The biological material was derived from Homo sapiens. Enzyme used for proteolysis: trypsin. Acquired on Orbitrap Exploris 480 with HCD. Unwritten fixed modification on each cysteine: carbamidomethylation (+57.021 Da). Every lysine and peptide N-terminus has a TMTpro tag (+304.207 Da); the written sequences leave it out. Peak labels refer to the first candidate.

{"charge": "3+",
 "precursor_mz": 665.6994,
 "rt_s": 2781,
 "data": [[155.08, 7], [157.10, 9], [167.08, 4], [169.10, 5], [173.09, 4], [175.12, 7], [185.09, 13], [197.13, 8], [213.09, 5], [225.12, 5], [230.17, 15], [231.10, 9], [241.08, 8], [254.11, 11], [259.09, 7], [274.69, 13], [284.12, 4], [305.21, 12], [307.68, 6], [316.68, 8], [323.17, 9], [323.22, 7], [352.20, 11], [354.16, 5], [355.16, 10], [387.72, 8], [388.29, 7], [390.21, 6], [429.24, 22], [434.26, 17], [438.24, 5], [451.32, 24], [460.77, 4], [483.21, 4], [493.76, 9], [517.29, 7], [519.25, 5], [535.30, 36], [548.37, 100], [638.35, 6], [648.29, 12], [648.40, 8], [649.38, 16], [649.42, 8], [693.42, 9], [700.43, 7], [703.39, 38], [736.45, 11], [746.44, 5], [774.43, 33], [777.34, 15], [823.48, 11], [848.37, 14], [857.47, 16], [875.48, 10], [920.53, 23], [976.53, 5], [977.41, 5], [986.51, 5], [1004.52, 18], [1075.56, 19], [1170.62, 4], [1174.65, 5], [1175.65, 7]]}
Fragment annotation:
548.37 → y2
703.39 → b4
535.30 → b2
774.43 → b5
451.32 → y1
920.53 → y6
1075.56 → b8
1004.52 → b7
434.26 → b1
857.47 → b6-H2O
185.09 → int(PS)
274.69 → y2^2
305.21 → whole tag
823.48 → y5
736.45 → y4
875.48 → b6
157.10 → int(PS-CO)
231.10 → int(TE)
649.42 → y3
155.08 → int(AT-H2O)
517.29 → b2-H2O
638.35 → y10-NH3^2
986.51 → b7-H2O
213.09 → int(TE-H2O)
746.44 → a5
976.53 → a7
169.10 → int(PA)
460.77 → y6^2
167.08 → int(PS-H2O)
173.09 → int(AT)
Leading candidate: ETPAATEAPSSTPK 0.99
Precursor mass error: -2.7 ppm | Explained intensity: 62% | Bond coverage: 12 of 13 | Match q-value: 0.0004 | Protein match: Brain acid soluble protein 1 (BASP1, P80723) | Residues: 185-198 | Species: Homo sapiens